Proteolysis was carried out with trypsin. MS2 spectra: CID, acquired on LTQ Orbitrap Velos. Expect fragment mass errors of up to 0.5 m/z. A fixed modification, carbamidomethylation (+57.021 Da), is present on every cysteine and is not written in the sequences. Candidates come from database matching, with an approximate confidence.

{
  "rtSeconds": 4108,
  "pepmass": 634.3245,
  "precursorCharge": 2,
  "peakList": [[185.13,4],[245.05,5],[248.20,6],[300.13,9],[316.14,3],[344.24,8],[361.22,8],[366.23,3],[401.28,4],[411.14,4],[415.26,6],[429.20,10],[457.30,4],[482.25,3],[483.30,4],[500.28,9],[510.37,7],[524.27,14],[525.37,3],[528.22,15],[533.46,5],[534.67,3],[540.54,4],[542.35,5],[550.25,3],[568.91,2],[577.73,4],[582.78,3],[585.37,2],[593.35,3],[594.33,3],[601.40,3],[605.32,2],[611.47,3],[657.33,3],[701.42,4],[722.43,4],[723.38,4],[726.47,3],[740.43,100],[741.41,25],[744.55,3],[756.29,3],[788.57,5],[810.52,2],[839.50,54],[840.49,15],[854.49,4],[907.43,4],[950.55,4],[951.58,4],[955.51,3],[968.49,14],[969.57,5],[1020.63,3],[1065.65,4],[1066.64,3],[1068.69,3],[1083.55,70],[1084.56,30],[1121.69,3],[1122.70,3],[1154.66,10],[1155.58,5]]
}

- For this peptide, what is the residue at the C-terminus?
  Lysine (K).

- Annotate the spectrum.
  185.13 is b2, 248.20 is y2, 300.13 is b3, 344.24 is y3-NH3, 361.22 is y3, 401.28 is a4, 429.20 is b4, 500.28 is a5, 524.27 is y4, 525.37 is y4 isotope, 528.22 is b5, 542.35 is y9 2+, 593.35 is y5-H2O, 611.47 is y5, 657.33 is b6, 722.43 is y6-H2O, 723.38 is y6-NH3, 740.43 is y6, 741.41 is y6 isotope, 839.50 is y7, 840.49 is y7 isotope, 907.43 is b8, 950.55 is y8-H2O, 968.49 is y8, 969.57 is y8 isotope, 1020.63 is b9, 1083.55 is y9, 1084.56 is y9 isotope, 1154.66 is y10, 1155.58 is y10 isotope

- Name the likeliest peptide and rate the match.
  LADEVESYLTK 0.99

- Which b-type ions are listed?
  b2, b3, b4, b5, b6, b8 and b9.

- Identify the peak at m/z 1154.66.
  m/z 1154.66 is labelled y10, which refers to the last 10 residues (ADEVESYLTK), charge 1+.

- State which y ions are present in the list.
  y2, y3, y4, y5, y6, y7, y8, y9 and y10.

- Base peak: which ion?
  The peak at m/z 740.43 comes from y6, that is, the last 6 residues (ESYLTK), charge 1+.